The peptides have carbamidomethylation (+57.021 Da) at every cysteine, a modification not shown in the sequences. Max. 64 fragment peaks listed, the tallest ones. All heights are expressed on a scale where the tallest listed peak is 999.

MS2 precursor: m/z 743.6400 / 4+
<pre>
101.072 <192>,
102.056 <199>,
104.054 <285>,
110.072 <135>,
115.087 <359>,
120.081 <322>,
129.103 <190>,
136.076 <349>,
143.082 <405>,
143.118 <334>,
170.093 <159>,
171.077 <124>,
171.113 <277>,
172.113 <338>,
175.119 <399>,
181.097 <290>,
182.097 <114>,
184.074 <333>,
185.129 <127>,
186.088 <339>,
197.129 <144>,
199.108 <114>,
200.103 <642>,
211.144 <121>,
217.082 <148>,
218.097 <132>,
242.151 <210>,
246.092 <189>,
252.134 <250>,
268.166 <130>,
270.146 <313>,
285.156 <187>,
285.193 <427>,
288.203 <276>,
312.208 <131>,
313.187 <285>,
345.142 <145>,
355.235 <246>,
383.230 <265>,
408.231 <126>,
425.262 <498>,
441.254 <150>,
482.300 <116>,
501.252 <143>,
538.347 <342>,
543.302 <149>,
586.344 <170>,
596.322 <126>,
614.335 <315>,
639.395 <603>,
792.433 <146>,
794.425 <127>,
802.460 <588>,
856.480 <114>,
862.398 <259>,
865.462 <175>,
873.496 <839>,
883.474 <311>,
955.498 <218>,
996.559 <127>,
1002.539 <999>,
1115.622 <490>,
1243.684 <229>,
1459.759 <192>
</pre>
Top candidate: AAGLMGLPTAIVANMTSEQLEAYTLHLR (prob. 99%)
Mods: none; Elemental formula: C130H215N35O40S2; Mass error: +0.1 ppm; Bond coverage: 18 of 27; Protein match: Branchpoint-bridging protein (bbp-1, Q8NIW7); Location: 93-120; Protein's organism: Neurospora crassa; Observed mass: 2970.531 Da; Order not fixed by the main ion series: M5-G6, P8-A10, V12-T16, S17-E18
Labelled peaks:
* 101.072 = imm. Q
* 102.056 = imm. E
* 104.054 = imm. M
* 110.072 = imm. H
* 115.087 = a2
* 136.076 = imm. Y
* 143.082 = b2
* 143.118 = int(GL-CO)
* 171.113 = int(GL)
* 175.119 = y1
* 181.097 = int(PT-H2O)
* 185.129 = int(AI)
* 186.088 = int(AN)
* 199.108 = int(PT)
* 200.103 = b3
* 211.144 = int(LP)
* 217.082 = int(SE)
* 218.097 = int(NM-CO)
* 242.151 = int(QL)
* 246.092 = int(NM)
* 252.134 = int(PTA-H2O)
* 268.166 = int(GLP)
* 270.146 = int(PTA)
* 285.156 = int(VAN)
* 285.193 = a4
* 288.203 = y2
* 313.187 = b4
* 345.142 = int(SEQ)
* 355.235 = int(AIVA)
* 383.230 = int(LPTA)
* 425.262 = y3
* 482.300 = int(PTAIV)
* 501.252 = b6
* 538.347 = y4
* 596.322 = b7-H2O
* 614.335 = b7
* 639.395 = y5
* 794.425 = b9-H2O
* 802.460 = y6
* 865.462 = b10-H2O
* 873.496 = y7
* 883.474 = b10
* 996.559 = b11
* 1002.539 = y8
* 1115.622 = y9
* 1243.684 = y10
* 1459.759 = y12

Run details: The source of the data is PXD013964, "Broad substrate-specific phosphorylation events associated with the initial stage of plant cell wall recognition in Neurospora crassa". Sample origin: Neurospora crassa. Sample details: strain: FGSC 2489; genotype: wild type; medium: Vogel's salts, pre-grown on 2% sucrose; treatment: D-galacturonic acid + L-rhamnose; dose: 1 mM each; time: 2 minute. Digestion enzyme: trypsin. Note that the instrument was Q Exactive.